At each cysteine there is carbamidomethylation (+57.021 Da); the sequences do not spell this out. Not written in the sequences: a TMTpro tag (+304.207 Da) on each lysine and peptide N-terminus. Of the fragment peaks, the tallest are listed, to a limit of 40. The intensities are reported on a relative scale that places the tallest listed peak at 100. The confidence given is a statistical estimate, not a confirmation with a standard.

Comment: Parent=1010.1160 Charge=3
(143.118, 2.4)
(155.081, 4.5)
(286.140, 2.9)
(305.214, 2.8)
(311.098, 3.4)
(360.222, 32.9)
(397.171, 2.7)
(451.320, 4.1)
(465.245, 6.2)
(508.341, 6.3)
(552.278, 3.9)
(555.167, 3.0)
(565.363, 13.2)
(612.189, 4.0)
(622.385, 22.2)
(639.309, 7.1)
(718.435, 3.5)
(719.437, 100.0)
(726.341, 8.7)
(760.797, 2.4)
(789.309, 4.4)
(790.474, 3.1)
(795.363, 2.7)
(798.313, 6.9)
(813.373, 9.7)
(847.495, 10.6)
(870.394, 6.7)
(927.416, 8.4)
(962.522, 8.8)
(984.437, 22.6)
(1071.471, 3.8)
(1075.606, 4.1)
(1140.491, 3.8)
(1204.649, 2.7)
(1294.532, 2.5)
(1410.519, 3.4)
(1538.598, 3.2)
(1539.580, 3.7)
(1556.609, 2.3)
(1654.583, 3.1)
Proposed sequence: CSSSSGGGSS[Phospho]GDEDGLELDGAPGGGK
Estimated confidence: probable, 95%
Alternative assignments: n/a
Mods: phosphorylation on S10 | Formula: C105[13C]14H193N30[15N]4O53PS | Calculated mass: 3027.3262 Da | Mass error: +0.0 ppm | Intensity explained: 88% | Cleavages seen: 21 of 25 | From protein: Protein RCC2 (RCC2, Q9P258) | Taxon: Homo sapiens | Observed mass: 3027.326 Da | Order not fixed by the main ion series: S10-D12, E13-D14, G15-L16
Annotated peaks:
(143.118, 2.4) (unknown)
(155.081, 4.5) (int PG)
(286.140, 2.9) (int DGL)
(305.214, 2.8) (whole tag)
(311.098, 3.4) (unknown)
(360.222, 32.9) (y5^2+)
(397.171, 2.7) (unknown)
(451.320, 4.1) (y1)
(465.245, 6.2) (b1)
(508.341, 6.3) (y2)
(552.278, 3.9) (b2)
(555.167, 3.0) (unknown)
(565.363, 13.2) (y3)
(612.189, 4.0) (unknown)
(622.385, 22.2) (y4)
(639.309, 7.1) (b3)
(718.435, 3.5) (unknown)
(719.437, 100.0) (y5)
(726.341, 8.7) (b4)
(760.797, 2.4) (unknown)
(789.309, 4.4) (unknown)
(790.474, 3.1) (y6)
(795.363, 2.7) (b5-18)
(798.313, 6.9) (unknown)
(813.373, 9.7) (b5)
(847.495, 10.6) (y7)
(870.394, 6.7) (b6)
(927.416, 8.4) (b7)
(962.522, 8.8) (y8)
(984.437, 22.6) (b8)
(1071.471, 3.8) (b9)
(1075.606, 4.1) (y9)
(1140.491, 3.8) (b10-98)
(1204.649, 2.7) (y10)
(1294.532, 2.5) (unknown)
(1410.519, 3.4) (b12)
(1538.598, 3.2) (unknown)
(1539.580, 3.7) (unknown)
(1556.609, 2.3) (b14-98)
(1654.583, 3.1) (b14)

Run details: This one is from Homo sapiens. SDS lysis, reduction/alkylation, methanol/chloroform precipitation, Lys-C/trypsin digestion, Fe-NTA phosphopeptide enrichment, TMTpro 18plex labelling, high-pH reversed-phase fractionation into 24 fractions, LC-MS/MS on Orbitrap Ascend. Experimental condition: run type: fraction series; extract: Fe-NTA phosphopeptide enrichment; fraction: 19. The digesting enzyme was trypsin. The spectra come from Orbitrap Ascend, and fragmentation was by HCD.